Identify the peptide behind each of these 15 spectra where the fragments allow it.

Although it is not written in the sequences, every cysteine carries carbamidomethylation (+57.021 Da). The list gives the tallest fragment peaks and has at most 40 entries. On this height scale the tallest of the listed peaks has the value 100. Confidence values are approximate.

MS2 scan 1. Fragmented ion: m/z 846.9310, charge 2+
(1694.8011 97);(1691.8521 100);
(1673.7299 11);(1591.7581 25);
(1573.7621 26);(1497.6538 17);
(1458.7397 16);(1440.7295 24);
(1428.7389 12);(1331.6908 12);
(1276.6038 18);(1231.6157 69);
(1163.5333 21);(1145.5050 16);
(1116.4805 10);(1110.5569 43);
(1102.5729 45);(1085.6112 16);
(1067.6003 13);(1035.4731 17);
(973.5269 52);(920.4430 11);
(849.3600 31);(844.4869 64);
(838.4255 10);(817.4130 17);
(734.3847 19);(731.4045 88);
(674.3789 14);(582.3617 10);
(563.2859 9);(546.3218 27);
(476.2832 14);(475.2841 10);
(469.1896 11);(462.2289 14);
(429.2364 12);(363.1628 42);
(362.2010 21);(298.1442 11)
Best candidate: AYQVEEEIGQAIQSK
Assignment confidence: 0.99
Mods: none | Calculated mass: 1691.8366 Da | Error: +6.4 ppm | Cleavage: one end was not made by the enzyme
Fragment assignments: 362.2010 (y3); 475.2841 (y4); 546.3218 (y5); 674.3789 (y6); 731.4045 (y7); 844.4869 (y8); 973.5269 (y9); 1102.5729 (y10); 1231.6157 (y11); 1458.7397 (y13); 363.1628 (b3); 462.2289 (b4); 849.3600 (b7); 1440.7295 (y13-H2O)

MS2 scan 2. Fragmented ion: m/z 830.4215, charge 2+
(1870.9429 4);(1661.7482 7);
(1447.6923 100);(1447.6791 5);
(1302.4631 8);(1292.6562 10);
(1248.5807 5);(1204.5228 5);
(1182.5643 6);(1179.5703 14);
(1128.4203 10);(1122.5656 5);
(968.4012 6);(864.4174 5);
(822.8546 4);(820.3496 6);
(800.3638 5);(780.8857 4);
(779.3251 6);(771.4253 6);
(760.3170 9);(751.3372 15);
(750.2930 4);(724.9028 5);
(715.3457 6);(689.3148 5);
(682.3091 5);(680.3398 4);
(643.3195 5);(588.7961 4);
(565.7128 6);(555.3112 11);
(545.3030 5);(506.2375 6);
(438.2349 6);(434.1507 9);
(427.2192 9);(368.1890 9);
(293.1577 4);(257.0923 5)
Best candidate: [+26.0157]-VNQIGSVTESLQACK
Assignment confidence: 0.20
Other possibilities: [+26.0157]-VNQIGSVTESIQACK - 0.15
These differ only by I and L, which have the same mass.
Fragment assignments (top candidate): 506.2375 (y4); 1122.5656 (y10); 1179.5703 (y11); 1292.6562 (y12); 368.1890 (b3)

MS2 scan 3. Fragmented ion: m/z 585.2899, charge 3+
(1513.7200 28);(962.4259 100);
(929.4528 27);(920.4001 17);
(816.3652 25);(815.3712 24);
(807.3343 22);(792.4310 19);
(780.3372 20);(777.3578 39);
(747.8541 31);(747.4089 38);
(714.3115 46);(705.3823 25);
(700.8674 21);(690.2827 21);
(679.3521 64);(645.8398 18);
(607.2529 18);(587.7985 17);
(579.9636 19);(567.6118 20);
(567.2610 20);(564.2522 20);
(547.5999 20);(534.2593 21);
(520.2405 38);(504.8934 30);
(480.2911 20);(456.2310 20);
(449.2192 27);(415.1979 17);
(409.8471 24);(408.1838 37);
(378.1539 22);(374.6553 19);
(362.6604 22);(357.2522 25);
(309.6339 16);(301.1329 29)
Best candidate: LQHSNVLFTEEHGSR
Assignment confidence: 0.90
Mods: none | Calculated mass: 1752.8543 Da | Error: -3.7 ppm | From protein: Collagen alpha-5(VI) chain (Col6a5, A6H584) | Taxon: Mus musculus | Cleavage: one end was not made by the enzyme
Fragment assignments: 456.2310 (y4); 714.3115 (y6); 815.3712 (y7); 408.1838 (y7++); 962.4259 (y8); 587.7985 (y10++); 547.5999 (y14+++); 679.3521 (b6); 792.4310 (b7); 567.2610 (y5-H2O); 747.8541 (y13-H2O++); 449.2192 (b4-NH3)

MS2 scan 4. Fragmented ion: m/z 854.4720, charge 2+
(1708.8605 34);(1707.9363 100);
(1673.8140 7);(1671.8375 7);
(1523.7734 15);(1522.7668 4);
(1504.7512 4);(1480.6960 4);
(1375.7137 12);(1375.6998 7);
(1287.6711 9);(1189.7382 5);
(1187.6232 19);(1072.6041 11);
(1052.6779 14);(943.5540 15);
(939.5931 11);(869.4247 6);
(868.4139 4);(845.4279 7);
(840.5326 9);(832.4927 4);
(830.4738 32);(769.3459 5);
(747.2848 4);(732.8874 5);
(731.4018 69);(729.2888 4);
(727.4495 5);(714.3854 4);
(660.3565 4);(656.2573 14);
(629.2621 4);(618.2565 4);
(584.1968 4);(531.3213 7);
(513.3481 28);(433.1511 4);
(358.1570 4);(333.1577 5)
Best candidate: SGGTDTHLVLVDLRPK
Assignment confidence: 0.90
Mods: none | Calculated mass: 1706.9315 Da | Error: -1.2 ppm | From protein: Serine hydroxymethyltransferase, mitochondrial (Shmt2, Q9CZN7) | Taxon: Mus musculus | Cleavage: one end was not made by the enzyme
Fragment assignments: 513.3481 (y4); 727.4495 (y6); 840.5326 (y7); 939.5931 (y8); 1052.6779 (y9); 1189.7382 (y10); 656.2573 (b7); 769.3459 (b8); 868.4139 (b9); 732.8874 (b14++); 1707.9363 (p)

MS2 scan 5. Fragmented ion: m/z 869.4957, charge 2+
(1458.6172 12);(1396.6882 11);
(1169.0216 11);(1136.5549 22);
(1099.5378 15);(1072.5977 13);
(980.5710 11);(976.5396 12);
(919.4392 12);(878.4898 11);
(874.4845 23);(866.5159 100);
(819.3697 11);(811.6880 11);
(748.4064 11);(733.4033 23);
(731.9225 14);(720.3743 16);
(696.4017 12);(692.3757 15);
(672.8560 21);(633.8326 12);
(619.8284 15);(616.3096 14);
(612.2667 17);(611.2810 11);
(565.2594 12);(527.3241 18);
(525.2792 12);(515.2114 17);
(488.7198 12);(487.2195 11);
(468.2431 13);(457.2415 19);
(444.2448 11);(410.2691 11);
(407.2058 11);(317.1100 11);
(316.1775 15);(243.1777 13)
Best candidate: APLKPYPVPTSDNILI
Assignment confidence: 0.50
Other possibilities: PLGEAGAAGRRALETLR - 0.05
More than one peptide fits the precursor and some of the fragments.
Fragment assignments (top candidate): 410.2691 (b4); 866.5159 (b8); 633.8326 (b12++)

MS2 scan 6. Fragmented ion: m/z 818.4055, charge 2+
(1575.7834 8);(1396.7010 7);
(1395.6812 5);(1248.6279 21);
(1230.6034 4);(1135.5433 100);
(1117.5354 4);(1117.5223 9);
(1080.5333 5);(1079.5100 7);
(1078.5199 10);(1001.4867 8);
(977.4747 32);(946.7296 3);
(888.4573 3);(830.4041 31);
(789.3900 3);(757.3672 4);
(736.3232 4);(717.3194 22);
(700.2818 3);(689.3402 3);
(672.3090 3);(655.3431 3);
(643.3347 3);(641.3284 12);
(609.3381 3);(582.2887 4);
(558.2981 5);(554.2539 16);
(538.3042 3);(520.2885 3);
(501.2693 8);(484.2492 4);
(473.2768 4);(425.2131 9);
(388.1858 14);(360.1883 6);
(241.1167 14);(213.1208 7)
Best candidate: [+26.0157]-DVFLGTFLYEYSR
Assignment confidence: 0.85
Mods: an acetaldehyde adduct on the N-terminus | Calculated mass: 1634.7981 Da | Error: -1.0 ppm | From protein: Albumin (Alb, P07724) | Taxon: Mus musculus
Fragment assignments: 425.2131 (y3); 554.2539 (y4); 717.3194 (y5); 830.4041 (y6); 977.4747 (y7); 1078.5199 (y8); 1135.5433 (y9); 1248.6279 (y10); 1395.6812 (y11); 241.1167 (b2); 388.1858 (b3); 501.2693 (b4); 558.2981 (b5); 700.2818 (y5-NH3); 1117.5354 (y9-H2O); 1230.6034 (y10-H2O); 689.3402 (y11-H2O++); 641.3284 (b6-H2O); 213.1208 (a2); 360.1883 (a3); 473.2768 (a4)

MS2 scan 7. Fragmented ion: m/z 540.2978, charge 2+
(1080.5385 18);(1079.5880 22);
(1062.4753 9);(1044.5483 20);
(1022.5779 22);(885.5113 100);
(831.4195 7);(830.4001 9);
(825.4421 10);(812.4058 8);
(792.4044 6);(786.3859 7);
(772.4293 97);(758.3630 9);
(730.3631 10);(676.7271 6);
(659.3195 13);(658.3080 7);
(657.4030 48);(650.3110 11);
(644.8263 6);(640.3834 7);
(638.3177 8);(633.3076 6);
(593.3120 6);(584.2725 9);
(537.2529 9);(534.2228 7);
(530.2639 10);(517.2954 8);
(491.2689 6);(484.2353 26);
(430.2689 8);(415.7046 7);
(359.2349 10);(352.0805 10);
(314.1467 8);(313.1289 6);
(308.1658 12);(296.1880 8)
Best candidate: GHLDQVAALR
Assignment confidence: 0.99
Mods: none | Calculated mass: 1078.5883 Da | Error: -6.8 ppm | From protein: Carboxylesterase 1D (Ces1d, Q8VCT4) | Taxon: Mus musculus | Cleavage: one end was not made by the enzyme
Fragment assignments: 359.2349 (y3); 430.2689 (y4); 657.4030 (y6); 772.4293 (y7); 885.5113 (y8); 1022.5779 (y9); 308.1658 (b3); 792.4044 (b8); 640.3834 (y6-NH3); 534.2228 (b5-NH3); 633.3076 (b6-NH3); 1079.5880 (p)

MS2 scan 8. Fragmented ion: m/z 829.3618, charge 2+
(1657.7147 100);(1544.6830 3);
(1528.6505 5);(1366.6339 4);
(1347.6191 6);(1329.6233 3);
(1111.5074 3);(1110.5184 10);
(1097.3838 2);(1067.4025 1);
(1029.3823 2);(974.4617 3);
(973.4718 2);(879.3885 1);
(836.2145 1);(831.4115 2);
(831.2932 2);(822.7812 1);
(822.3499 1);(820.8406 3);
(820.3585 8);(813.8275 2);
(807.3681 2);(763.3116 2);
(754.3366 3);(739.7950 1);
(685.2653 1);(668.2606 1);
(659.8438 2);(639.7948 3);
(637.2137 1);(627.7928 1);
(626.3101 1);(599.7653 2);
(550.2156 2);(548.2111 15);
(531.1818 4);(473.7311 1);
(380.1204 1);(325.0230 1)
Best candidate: EYRPCGPLHPASCN
Assignment confidence: 0.75
Fragment assignments: 380.1204 (y3); 548.2111 (y5); 685.2653 (y6); 1528.6505 (y13); 763.3116 (b6); 973.4718 (b8); 1110.5184 (b9); 639.7948 (b11++); 531.1818 (y5-NH3); 1347.6191 (b12-H2O); 754.3366 (b13-H2O++); 820.3585 (p-H2O++); 820.8406 (p-NH3++); 1657.7147 (p)

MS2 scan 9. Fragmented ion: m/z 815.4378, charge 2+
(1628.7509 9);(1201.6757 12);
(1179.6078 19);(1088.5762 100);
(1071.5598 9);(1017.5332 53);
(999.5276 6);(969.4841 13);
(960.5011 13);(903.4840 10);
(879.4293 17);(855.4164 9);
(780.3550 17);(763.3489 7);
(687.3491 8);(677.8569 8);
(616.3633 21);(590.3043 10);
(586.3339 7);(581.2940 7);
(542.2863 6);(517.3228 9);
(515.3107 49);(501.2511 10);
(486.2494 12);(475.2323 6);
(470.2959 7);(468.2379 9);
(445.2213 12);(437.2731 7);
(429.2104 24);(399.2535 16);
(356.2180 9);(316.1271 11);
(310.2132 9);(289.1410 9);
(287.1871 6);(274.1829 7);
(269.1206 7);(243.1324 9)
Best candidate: LEWIAGGTWTPSALK
Assignment confidence: 0.99
Mods: none | Calculated mass: 1628.8562 Da | Error: +2.9 ppm | From protein: Collagen alpha-2(VI) chain (Col6a2, Q02788) | Taxon: Mus musculus | Cleavage: one end was not made by the enzyme
Fragment assignments: 515.3107 (y5); 616.3633 (y6); 903.4840 (y8); 960.5011 (y9); 1017.5332 (y10); 1088.5762 (y11); 1201.6757 (y12); 243.1324 (b2); 429.2104 (b3); 542.2863 (b4); 999.5276 (y10-H2O); 1071.5598 (y11-NH3); 316.1271 (int EW)

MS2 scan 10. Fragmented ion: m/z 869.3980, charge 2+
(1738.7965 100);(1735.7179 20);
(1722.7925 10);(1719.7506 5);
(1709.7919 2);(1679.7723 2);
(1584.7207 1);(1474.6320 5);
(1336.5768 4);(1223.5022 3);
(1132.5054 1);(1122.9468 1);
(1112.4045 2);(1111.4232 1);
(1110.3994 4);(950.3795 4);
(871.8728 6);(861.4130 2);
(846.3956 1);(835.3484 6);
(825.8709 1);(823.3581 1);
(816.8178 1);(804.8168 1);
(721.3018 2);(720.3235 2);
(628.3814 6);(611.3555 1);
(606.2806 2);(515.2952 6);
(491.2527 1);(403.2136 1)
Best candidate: CKILICDNN[+0.9840]DQTSR
Assignment confidence: 0.50
Other possibilities: CKILICDN[+0.9840]NDQTSR - 0.50
Positional isomers that this scan does not fully resolve.
From protein: CUB and zona pellucida-like domain-containing protein 1 (Cuzd1, P70412) | Taxon: Mus musculus
Fragment assignments (top candidate): 491.2527 (y4); 606.2806 (y5); 721.3018 (y6); 835.3484 (y7); 950.3795 (y8); 1110.3994 (y9); 1223.5022 (y10); 1336.5768 (y11); 515.2952 (b4); 628.3814 (b5); 1132.5054 (b9); 611.3555 (b5-NH3)

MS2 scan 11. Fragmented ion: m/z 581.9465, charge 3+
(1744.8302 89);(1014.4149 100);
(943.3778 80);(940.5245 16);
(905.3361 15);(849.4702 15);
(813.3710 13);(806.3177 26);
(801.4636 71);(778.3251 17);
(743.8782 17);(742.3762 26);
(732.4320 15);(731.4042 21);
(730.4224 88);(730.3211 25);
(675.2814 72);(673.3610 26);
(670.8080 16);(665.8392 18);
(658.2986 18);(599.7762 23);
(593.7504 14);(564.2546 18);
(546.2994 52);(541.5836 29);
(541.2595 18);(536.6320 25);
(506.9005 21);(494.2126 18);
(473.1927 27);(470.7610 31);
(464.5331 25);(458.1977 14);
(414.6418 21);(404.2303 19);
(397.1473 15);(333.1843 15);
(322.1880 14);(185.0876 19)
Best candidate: W[+15.9949]E[-18.0106]TPYMHALAAAAASR
Assignment confidence: 0.15
Other possibilities: WET[-18.0106]PYM[+15.9949]HALAAAAASR - 0.15; WE[-18.0106]TPYM[+15.9949]HALAAAAASR - 0.05
Positional isomers that this scan does not fully resolve.
Fragment assignments (top candidate): 333.1843 (y3); 404.2303 (y4); 546.2994 (y6); 730.4224 (y8); 801.4636 (y9); 675.2814 (b5); 806.3177 (b6); 943.3778 (b7); 1014.4149 (b8); 564.2546 (b9++); 599.7762 (b10++); 670.8080 (b12++); 397.1473 (b3-H2O); 778.3251 (a6); 322.1880 (int HAL)

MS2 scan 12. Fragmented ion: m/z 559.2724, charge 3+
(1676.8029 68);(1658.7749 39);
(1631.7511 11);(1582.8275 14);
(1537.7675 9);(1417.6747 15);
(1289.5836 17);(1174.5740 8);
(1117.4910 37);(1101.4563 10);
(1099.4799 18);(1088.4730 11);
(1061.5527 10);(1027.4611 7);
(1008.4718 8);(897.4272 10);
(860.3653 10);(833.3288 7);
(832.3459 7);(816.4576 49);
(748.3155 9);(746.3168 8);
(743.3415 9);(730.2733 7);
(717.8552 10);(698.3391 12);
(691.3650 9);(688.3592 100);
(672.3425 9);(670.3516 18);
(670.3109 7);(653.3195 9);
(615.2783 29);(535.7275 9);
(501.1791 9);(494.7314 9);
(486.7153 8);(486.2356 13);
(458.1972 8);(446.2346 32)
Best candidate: M[+15.9949]LKD[-18.0106]EMNKEIEAAR
Assignment confidence: 0.60
Other possibilities: M[+15.9949]LKDE[-18.0106]MNKEIEAAR - 0.25
Positional isomers that this scan does not fully resolve.
From protein: Outer dense fiber protein 2 (Odf2, A3KGV1) | Taxon: Mus musculus
Fragment assignments (top candidate): 446.2346 (y4); 688.3592 (y6); 816.4576 (y7); 486.2356 (b4); 615.2783 (b5); 746.3168 (b6); 860.3653 (b7); 494.7314 (b8++); 1117.4910 (b9); 670.3516 (y6-H2O); 1099.4799 (b9-H2O)

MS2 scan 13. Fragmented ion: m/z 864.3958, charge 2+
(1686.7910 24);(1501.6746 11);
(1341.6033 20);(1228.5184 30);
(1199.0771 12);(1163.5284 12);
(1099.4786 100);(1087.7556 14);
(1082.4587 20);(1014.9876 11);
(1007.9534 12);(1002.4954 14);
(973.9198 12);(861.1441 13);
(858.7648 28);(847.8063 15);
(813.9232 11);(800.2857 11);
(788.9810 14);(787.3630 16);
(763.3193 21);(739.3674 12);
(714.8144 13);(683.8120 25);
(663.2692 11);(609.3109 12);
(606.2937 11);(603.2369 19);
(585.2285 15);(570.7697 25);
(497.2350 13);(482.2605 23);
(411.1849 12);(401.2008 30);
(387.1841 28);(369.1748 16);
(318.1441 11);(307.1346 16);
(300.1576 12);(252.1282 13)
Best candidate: VEASIEPERNPEGDW
Assignment confidence: 0.90
Mods: none | Calculated mass: 1726.7798 Da | Error: -1.6 ppm | From protein: Dickkopf-like protein 1 (Dkkl1, Q9QZL9) | Taxon: Mus musculus | Cleavage: one end was not made by the enzyme
Fragment assignments: 603.2369 (y5); 1099.4786 (y9); 1228.5184 (y10); 1341.6033 (y11); 714.8144 (y12++); 300.1576 (b3); 387.1841 (b4); 585.2285 (y5-H2O); 1082.4587 (y9-NH3); 369.1748 (b4-H2O); 482.2605 (b5-H2O); 401.2008 (int EASI)

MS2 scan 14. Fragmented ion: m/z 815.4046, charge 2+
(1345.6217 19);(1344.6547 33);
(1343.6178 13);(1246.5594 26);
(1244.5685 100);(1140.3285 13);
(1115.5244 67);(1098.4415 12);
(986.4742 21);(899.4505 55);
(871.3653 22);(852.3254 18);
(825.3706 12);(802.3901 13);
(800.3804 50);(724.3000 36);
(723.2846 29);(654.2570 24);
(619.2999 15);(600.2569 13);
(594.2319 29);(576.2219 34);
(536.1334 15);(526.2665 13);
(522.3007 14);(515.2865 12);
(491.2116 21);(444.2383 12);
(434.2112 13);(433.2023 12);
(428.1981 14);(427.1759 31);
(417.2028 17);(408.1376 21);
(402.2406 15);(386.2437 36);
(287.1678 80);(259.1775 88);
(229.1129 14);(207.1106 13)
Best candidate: [+26.0157]-IFVEESVYDEFVK
Assignment confidence: 0.90
Mods: an acetaldehyde adduct on the N-terminus | Calculated mass: 1628.7974 Da | Error: -1.7 ppm | From protein: Aldehyde dehydrogenase 1A1 (Aldh1a1, P24549) | Taxon: Mus musculus
Fragment assignments: 800.3804 (y6); 899.4505 (y7); 986.4742 (y8); 1115.5244 (y9); 1244.5685 (y10); 386.2437 (b3); 515.2865 (b4); 259.1775 (a2); 408.1376 (int YDE); 491.2116 (int DEFV)

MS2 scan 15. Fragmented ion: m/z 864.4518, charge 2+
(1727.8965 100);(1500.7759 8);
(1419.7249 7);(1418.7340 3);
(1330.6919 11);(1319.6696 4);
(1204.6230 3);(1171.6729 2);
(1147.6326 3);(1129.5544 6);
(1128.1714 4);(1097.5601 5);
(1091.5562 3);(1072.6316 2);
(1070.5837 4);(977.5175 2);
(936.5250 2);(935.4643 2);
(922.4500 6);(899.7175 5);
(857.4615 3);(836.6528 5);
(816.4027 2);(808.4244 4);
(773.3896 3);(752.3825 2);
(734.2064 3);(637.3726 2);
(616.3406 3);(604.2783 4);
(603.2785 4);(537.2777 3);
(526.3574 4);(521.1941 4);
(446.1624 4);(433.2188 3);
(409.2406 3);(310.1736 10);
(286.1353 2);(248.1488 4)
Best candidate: DLGICVLALGIGDVYK, carrying a sodium ion in place of a proton (+21.982 Da) at an undetermined site
Assignment confidence: 0.40
Fragment assignments: 310.1736 (y2); 409.2406 (y3); 603.2785 (y5); 773.3896 (y7); 1070.5837 (y10); 286.1353 (b3); 1319.6696 (b13); 1418.7340 (b14); 1727.8965 (p)

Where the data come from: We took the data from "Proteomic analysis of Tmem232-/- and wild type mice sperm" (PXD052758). The sample material stems from Mus musculus. The proteins were cleaved with trypsin. The measurements were made on timsTOF Pro. Charge deconvolution was applied to those fragments whose charge was readable.